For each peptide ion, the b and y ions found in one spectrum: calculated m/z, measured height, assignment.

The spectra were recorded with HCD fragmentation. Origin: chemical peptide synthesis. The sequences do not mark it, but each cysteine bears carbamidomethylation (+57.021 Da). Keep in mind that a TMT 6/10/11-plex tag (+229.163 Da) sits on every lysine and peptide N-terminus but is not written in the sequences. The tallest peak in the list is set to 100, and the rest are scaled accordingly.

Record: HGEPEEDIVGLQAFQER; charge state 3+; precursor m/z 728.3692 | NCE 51
- (175.119,41) y1
- (184.118,15) b1 2+
- (212.629,5) b2 2+
- (277.150,11) b3 2+
- (304.162,8) y2
- (325.677,29) b4 2+
- (367.229,55) b1
- (390.198,5) b5 2+
- (424.251,40) b2
- (432.220,6) y3
- (512.233,2) b7 2+
- (553.293,100) b3
- (579.289,7) y4
- (650.326,10) y5
- (778.384,4) y6
- (779.389,10) b5
- (880.429,1) y15 2+
- (891.468,1) y7
- (908.431,2) b6
- (948.490,4) y8
- (1023.458,9) b7
- (1047.558,1) y9

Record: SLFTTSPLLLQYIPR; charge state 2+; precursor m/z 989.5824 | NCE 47
- (175.119,27) y1
- (272.172,38) y2
- (317.202,100) b1
- (385.256,6) y3
- (430.286,44) b2
- (548.319,5) y4
- (577.355,25) b3
- (676.378,2) y5
- (678.402,11) b4
- (779.450,8) b5
- (789.462,2) y6
- (866.482,14) b6
- (902.546,2) y7
- (1076.619,7) b8
- (1112.683,3) y9
- (1189.703,1) b9
- (1199.715,2) y10
- (1300.762,1) y11

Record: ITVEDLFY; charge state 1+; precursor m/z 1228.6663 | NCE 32
- (329.150,1) y2
- (343.254,31) b1
- (444.302,34) b2
- (543.370,21) b3
- (672.413,21) b4
- (787.440,100) b5
- (900.524,27) b6
- (1047.592,7) b7

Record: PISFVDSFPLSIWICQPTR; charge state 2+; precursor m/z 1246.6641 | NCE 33
- (175.119,11) y1
- (327.223,4) b1
- (373.219,17) y3
- (440.307,58) b2
- (501.278,8) y4
- (527.339,46) b3
- (661.309,17) y5
- (674.407,39) b4
- (773.476,36) b5
- (774.393,7) y6
- (888.503,100) b6
- (960.472,25) y7
- (975.535,37) b7
- (1073.556,9) y8
- (1122.603,47) b8
- (1160.588,13) y9
- (1219.656,5) b9
- (1273.672,3) y10
- (1332.740,8) b10
- (1370.725,67) y11
- (1419.772,9) b11
- (1517.793,13) y12
- (1532.856,7) b12
- (1604.825,55) y13
- (1718.936,4) b13
- (1719.852,22) y14
- (1818.921,12) y15
- (1832.020,3) b14
- (1965.989,7) y16